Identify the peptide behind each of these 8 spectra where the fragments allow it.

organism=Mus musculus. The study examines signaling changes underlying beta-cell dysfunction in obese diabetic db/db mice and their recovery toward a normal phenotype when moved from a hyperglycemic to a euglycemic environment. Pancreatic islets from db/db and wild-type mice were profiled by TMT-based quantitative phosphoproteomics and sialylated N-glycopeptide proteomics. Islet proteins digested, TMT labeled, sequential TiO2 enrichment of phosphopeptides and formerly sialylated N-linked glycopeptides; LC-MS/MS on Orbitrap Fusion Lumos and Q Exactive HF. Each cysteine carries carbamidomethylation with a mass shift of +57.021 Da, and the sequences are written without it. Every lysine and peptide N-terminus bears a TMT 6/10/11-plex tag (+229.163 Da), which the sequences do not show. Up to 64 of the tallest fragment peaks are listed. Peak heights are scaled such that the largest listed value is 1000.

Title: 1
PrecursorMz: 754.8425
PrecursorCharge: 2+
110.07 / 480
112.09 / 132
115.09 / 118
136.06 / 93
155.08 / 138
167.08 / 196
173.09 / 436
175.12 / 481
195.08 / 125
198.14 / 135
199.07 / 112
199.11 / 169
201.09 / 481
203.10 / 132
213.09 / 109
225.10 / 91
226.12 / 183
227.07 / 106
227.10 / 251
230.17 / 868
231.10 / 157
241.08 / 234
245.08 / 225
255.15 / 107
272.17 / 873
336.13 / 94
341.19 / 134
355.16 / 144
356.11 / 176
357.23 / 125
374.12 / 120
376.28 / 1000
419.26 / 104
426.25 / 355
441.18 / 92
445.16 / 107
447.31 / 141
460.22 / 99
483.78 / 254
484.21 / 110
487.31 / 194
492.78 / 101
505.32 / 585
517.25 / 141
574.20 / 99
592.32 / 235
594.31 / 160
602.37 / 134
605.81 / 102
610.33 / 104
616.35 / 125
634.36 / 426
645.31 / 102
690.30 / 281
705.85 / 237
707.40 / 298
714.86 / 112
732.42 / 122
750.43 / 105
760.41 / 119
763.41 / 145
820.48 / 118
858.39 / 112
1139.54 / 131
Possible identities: no reliable match
Neutral mass: 1507.670 Da

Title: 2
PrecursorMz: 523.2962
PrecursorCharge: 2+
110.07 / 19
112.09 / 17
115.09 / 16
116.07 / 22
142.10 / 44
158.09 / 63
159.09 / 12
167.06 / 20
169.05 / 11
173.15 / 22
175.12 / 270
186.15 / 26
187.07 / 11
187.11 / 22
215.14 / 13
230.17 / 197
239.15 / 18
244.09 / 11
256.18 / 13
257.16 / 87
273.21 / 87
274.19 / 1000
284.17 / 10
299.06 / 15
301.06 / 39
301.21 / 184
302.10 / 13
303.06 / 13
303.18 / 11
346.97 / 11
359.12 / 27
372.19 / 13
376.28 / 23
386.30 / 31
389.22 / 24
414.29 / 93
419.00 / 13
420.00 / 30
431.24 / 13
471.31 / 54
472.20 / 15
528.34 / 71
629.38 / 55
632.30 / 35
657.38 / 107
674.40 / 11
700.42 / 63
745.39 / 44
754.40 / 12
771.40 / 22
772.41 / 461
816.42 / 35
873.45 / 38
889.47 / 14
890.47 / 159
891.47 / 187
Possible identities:
1. ALNEN[Deamidated]VR - near certain, 99%
Modified residues: deamidation on N5
Precursor mass error: +1.1 ppm
Share of listed intensity explained: 74%
Neutral mass: 1044.578 Da
Marked peaks: 175.12 y1+ +R, 274.19 y2+ +V, 389.22 y3+ +N[Deamidated], 632.30 y5+ +NE, 745.39 y6+ +L, 301.21 b1+ +A, 414.29 b2+ +L, 528.34 b3+ +N, 657.38 b4+ +E, 772.41 b5+ +N[Deamidated], 158.09 y1-NH3+, 256.18 y2-H2O+, 257.16 y2-NH3+, 372.19 y3-NH3+, 754.40 b5-H2O+, 273.21 a1+, 386.30 a2+, 629.38 a4+, 244.09 NE internal, 359.12 NEN[Deamidated] internal, 472.20 LNEN[Deamidated] internal, 112.09 imm. R-NH3, 230.17 cleaved tag

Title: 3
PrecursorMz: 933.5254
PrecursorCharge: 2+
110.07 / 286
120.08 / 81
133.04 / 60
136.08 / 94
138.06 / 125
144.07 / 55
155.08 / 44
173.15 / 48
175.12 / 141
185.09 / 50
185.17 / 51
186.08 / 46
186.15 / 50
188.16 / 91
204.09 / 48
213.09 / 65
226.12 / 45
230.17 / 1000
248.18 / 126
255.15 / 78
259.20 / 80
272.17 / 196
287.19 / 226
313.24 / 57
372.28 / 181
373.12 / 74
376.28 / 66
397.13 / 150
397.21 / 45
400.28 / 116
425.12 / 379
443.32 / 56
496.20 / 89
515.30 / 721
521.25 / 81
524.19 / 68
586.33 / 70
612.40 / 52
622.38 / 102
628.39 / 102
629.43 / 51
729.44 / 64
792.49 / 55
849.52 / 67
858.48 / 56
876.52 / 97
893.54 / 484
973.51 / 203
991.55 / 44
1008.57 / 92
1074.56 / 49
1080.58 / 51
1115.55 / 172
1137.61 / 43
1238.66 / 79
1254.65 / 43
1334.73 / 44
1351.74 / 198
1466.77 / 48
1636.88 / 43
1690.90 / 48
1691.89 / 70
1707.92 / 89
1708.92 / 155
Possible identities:
1. GLN[Deamidated]LTEDTYKPR - near certain, 99%
Modified residues: deamidation on N3
Precursor mass error: +3.3 ppm
Share of listed intensity explained: 59%
Taxon: Mus musculus
Neutral mass: 1865.036 Da
Marked peaks: 175.12 y1+ +R, 272.17 y2+ +P, 629.43 y3+ +K, 792.49 y4+ +Y, 893.54 y5+ +T, 1008.57 y6+ +D, 1137.61 y7+ +E, 1238.66 y8+ +T, 1351.74 y9+ +L, 1466.77 y10+ +N[Deamidated], 287.19 b1+ +G, 400.28 b2+ +L, 515.30 b3+ +N[Deamidated], 628.39 b4+ +L, 729.44 b5+ +T, 858.48 b6+ +E, 973.51 b7+ +D, 1074.56 b8+ +T, 255.15 y2-NH3+, 612.40 y3-NH3+, 876.52 y5-NH3+, 991.55 y6-NH3+, 259.20 a1+, 372.28 a2+, 622.38 TYK internal, 136.08 imm. Y, 230.17 cleaved tag

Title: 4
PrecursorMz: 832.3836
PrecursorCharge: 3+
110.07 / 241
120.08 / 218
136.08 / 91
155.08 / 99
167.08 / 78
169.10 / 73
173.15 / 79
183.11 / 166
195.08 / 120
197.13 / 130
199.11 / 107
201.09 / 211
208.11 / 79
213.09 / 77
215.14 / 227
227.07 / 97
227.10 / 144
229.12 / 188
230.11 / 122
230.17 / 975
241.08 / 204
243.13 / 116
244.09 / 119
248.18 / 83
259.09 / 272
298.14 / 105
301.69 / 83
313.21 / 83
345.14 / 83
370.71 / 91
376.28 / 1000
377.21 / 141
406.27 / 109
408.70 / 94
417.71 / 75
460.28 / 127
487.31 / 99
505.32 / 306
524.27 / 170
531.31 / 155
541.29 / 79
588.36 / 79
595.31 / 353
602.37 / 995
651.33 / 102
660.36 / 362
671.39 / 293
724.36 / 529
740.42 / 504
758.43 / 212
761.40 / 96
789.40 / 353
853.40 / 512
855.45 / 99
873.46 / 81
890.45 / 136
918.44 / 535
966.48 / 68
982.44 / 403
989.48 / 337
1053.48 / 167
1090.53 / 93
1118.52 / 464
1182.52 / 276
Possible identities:
1. M[Oxidation]FAEEEAELTQDSS[Phospho]PEK - very likely, 90%
2. M[Oxidation]FAEEEAELTQDS[Phospho]SPEK - long shot, 5%
Positional isomers that this scan does not fully resolve.
Modified residues: oxidation on M1 and phosphorylation on S14
Precursor mass error: +2.5 ppm
Share of listed intensity explained: 77%
Taxon: Mus musculus
Neutral mass: 2494.129 Da
Marked peaks for the leading candidate: 376.28 y1+ +K, 505.32 y2+ +E, 602.37 y3+ +P, 301.69 y3++, 377.21 b1+ +M[Oxidation], 524.27 b2+ +F, 595.31 b3+ +A, 724.36 b4+ +E, 853.40 b5+ +E, 982.44 b6+ +E, 1053.48 b7+ +A, 1182.52 b8+ +E, 487.31 y2-H2O+, 671.39 y4-H3PO4+, 758.43 y5-H3PO4+, 873.46 y6-H3PO4+, 460.28 b2-CH4SO+, 531.31 b3-CH4SO+, 660.36 b4-CH4SO+, 789.40 b5-CH4SO+, 918.44 b6-CH4SO+, 989.48 b7-CH4SO+, 1118.52 b8-CH4SO+, 197.13 LT-H2O internal, 199.11 PE-CO internal, 201.09 AE internal, 215.14 LT internal, 227.10 PE internal, 230.11 TQ internal, 241.08 EE-H2O internal, 243.13 EL internal, 244.09 QD internal, 259.09 EE internal, 345.14 TQD internal, 120.08 imm. F, 230.17 cleaved tag

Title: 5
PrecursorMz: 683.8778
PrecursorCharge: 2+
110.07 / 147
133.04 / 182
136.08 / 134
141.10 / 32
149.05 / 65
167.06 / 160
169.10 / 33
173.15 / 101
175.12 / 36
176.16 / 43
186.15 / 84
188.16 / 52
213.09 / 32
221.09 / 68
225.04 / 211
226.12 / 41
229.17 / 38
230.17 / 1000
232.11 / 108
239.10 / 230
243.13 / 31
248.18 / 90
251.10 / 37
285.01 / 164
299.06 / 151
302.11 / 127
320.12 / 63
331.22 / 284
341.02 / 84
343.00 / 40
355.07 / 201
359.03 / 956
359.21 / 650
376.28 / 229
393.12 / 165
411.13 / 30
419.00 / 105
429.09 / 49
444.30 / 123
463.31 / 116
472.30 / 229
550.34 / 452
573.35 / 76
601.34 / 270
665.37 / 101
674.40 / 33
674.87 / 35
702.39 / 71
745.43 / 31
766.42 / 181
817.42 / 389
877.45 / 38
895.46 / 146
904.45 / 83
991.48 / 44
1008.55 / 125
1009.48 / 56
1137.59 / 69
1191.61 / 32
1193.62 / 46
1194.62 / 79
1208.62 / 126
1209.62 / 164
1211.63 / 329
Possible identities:
1. EIETN[Deamidated]SSK - near certain, 99%
Modified residues: deamidation on N5
Precursor mass error: +1.3 ppm
Share of listed intensity explained: 48%
Taxon: Mus musculus
Neutral mass: 1365.741 Da
Marked peaks: 376.28 y1+ +K, 463.31 y2+ +S, 550.34 y3+ +S, 665.37 y4+ +N[Deamidated], 766.42 y5+ +T, 895.46 y6+ +E, 1008.55 y7+ +I, 359.21 b1+ +E, 472.30 b2+ +I, 601.34 b3+ +E, 702.39 b4+ +T, 817.42 b5+ +N[Deamidated], 904.45 b6+ +S, 991.48 b7+ +S, 877.45 y6-H2O+, 331.22 a1+, 444.30 a2+, 573.35 a3+, 674.40 a4+, 674.87 prec-H2O++, 230.17 cleaved tag

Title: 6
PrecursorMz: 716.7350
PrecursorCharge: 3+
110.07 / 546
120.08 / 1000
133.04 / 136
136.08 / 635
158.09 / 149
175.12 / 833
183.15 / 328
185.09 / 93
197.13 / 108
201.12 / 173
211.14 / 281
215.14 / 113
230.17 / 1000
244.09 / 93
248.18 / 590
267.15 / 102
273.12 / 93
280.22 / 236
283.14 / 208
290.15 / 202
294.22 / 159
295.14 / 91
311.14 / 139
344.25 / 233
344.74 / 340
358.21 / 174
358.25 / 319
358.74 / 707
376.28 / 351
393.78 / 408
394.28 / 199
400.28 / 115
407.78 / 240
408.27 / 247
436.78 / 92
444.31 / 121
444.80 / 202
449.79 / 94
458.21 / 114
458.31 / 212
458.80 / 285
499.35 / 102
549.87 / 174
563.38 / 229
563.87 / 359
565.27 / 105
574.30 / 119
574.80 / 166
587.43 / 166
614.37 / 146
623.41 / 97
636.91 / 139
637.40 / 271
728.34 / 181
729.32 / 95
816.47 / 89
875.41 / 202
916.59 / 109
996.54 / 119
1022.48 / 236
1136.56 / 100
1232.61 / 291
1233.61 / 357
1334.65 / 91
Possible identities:
1. KQ[Deamidated]VTPLFFYFQN[Deamidated]R - near certain, 99%
Modified residues: deamidation on Q2 and deamidation on N12
Precursor mass error: +0.5 ppm
Share of listed intensity explained: 60%
Taxon: Mus musculus
Neutral mass: 2147.183 Da
Marked peaks: 175.12 y1+ +R, 290.15 y2+ +N[Deamidated], 565.27 y4+ +FQ, 728.34 y5+ +Y, 875.41 y6+ +F, 1022.48 y7+ +F, 1232.61 y9+ +PL, 587.43 b1+ +K, 294.22 b1++, 358.74 b2++ +Q[Deamidated], 408.27 b3++ +V, 916.59 b4+ +T, 458.80 b4++, 563.87 b6++ +PL, 637.40 b7++ +F, 158.09 y1-NH3+, 273.12 y2-NH3+, 449.79 b4-H2O++, 183.15 PL-CO internal, 201.12 VT internal, 211.14 PL internal, 244.09 QN[Deamidated] internal, 267.15 FF-CO internal, 283.14 FY-CO internal, 295.14 FF internal, 311.14 FY internal, 358.21 PLF internal, 458.21 FFY internal, 120.08 imm. F, 136.08 imm. Y, 230.17 cleaved tag, 1233.61 y9+ M+1

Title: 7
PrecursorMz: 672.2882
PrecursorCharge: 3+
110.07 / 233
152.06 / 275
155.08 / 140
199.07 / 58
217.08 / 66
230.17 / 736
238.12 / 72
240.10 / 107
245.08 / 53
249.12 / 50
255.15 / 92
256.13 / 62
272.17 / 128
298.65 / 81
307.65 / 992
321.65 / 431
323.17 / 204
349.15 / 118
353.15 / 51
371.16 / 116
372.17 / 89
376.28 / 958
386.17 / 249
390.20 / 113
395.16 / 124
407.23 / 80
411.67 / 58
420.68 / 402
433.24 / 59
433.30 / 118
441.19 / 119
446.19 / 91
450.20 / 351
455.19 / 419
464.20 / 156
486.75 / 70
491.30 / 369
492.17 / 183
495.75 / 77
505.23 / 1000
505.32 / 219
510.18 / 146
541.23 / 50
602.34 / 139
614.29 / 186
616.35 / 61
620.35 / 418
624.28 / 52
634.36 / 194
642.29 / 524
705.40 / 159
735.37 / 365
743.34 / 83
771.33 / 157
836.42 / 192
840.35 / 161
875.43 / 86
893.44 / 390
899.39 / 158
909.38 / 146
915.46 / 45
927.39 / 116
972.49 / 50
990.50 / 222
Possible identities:
1. CDHES[Phospho]SPGTDEDK - likely, 80%
2. CDHESS[Phospho]PGTDEDK - long shot, 15%
Positional isomers that this scan does not fully resolve.
Taxon: Mus musculus
Neutral mass: 2013.843 Da
Marked peaks for the leading candidate: 376.28 y1+ +K, 491.30 y2+ +D, 620.35 y3+ +E, 735.37 y4+ +D, 836.42 y5+ +T, 893.44 y6+ +G, 990.50 y7+ +P, 495.75 y7++, 390.20 b1+ +C, 505.23 b2+ +D, 642.29 b3+ +H, 321.65 b3++, 771.33 b4+ +E, 386.17 b4++, 602.34 y3-H2O+, 875.43 y6-H2O+, 972.49 y7-H2O+, 486.75 y7-H2O++, 624.28 b3-H2O+, 840.35 b5-H3PO4+, 420.68 b5-H3PO4++, 927.39 b6-H3PO4+, 464.20 b6-H3PO4++, 541.23 b8-H3PO4++, 614.29 a3+, 743.34 a4+, 155.08 PG internal, 199.07 TD-H2O internal, 217.08 TD internal, 238.12 PGT-H2O internal, 245.08 DE internal, 256.13 PGT internal, 371.16 PGTD internal, 110.07 imm. H, 230.17 cleaved tag

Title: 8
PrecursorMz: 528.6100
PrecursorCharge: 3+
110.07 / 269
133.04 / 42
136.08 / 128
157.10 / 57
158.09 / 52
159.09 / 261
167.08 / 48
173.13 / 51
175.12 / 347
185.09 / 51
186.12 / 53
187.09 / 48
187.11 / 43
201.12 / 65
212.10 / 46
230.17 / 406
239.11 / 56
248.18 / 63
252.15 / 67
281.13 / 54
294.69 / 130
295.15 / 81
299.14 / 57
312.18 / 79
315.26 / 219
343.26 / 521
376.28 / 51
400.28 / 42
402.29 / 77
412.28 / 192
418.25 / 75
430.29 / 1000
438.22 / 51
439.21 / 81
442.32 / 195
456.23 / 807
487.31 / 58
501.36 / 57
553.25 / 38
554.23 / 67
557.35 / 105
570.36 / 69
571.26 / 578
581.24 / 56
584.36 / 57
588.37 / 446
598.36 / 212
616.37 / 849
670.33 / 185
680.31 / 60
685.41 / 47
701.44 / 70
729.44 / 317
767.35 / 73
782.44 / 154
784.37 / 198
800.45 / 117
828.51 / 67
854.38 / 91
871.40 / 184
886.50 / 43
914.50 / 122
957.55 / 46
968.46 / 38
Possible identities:
1. ISWPSNVN[Deamidated]GSHR - near certain, 99%
Modified residues: deamidation on N8
Precursor mass error: +1.7 ppm
Share of listed intensity explained: 79%
Neutral mass: 1582.808 Da
Marked peaks: 175.12 y1+ +R, 312.18 y2+ +H, 456.23 y4+ +GS, 571.26 y5+ +N[Deamidated], 670.33 y6+ +V, 784.37 y7+ +N, 871.40 y8+ +S, 968.46 y9+ +P, 343.26 b1+ +I, 430.29 b2+ +S, 616.37 b3+ +W, 800.45 b5+ +PS, 914.50 b6+ +N, 158.09 y1-NH3+, 295.15 y2-NH3+, 438.22 y4-H2O+, 439.21 y4-NH3+, 553.25 y5-H2O+, 554.23 y5-NH3+, 767.35 y7-NH3+, 854.38 y8-NH3+, 412.28 b2-H2O+, 598.36 b3-H2O+, 782.44 b5-H2O+, 315.26 a1+, 402.29 a2+, 588.37 a3+, 886.50 a6+, 157.10 PS-CO internal, 167.08 PS-H2O internal, 185.09 PS internal, 281.13 PSN-H2O internal, 299.14 PSN internal, 110.07 imm. H, 159.09 imm. W, 230.17 cleaved tag